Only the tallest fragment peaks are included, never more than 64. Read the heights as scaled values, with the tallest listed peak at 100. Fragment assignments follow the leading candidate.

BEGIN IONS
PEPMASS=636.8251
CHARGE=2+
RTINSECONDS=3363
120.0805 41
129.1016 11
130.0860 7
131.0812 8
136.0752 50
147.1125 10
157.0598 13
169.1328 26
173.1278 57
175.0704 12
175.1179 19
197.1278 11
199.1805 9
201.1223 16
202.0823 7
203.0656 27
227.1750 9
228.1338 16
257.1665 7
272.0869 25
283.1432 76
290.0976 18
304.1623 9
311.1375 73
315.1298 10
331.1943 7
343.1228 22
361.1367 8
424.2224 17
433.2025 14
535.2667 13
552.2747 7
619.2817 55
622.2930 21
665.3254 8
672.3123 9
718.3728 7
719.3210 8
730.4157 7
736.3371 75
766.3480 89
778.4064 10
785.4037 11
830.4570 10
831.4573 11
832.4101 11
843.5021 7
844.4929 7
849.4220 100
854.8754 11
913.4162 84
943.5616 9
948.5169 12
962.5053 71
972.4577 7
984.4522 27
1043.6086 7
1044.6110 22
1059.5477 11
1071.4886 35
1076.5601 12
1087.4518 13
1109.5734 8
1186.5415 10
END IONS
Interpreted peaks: {"y1 +R": 175.12, "y4 +SC[+57.0215]L": 535.27, "y5 +S": 622.29, "y6 +N": 736.34, "y7 +L": 849.42, "y8 +I": 962.51, "y9 +F": 1109.57, "b2 +YF": 311.14, "b3 +I": 424.22, "a2": 283.14, "int(SS-H2O)": 157.06, "int(SS)": 175.07, "int(IL-CO)": 199.18, "int(NS)": 202.08, "int(IL)": 227.18, "int(LN)": 228.13, "imm F": 120.08, "imm Y": 136.08}
Best match: YFILNSSC[+57.0215]LR (confidence 99%)
PTMs: carbamidomethylation on C8
Molecular formula: C57H89N15O16S
Theoretical neutral mass: 1271.6332 Da
Intensity explained: 44%
Cleavages seen: 7 of 9
Protein: Arf-GAP with Rho-GAP domain, ANK repeat and PH domain-containing protein 1 (ARAP1, Q96P48)
Residues: 1303-1312
Neutral mass: 1271.636 Da
Another precursor seems to contribute: SDSAFFWEER/2 at m/z 637.28, with b2 203.07, b3 290.10, y2 304.16, b4 361.14, y3 433.20, y4 619.28, y5 766.35, y6 913.42, y7 984.45, y8 1071.49

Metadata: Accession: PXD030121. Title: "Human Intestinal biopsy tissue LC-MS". The sample was obtained from Homo sapiens. Sample details: material: colon biopsy tissue; clinical group: severe ulcerative colitis; treatment: none (no infliximab history). Protease used: trypsin. Note that the data were acquired on Orbitrap Exploris 480 with HCD fragmentation.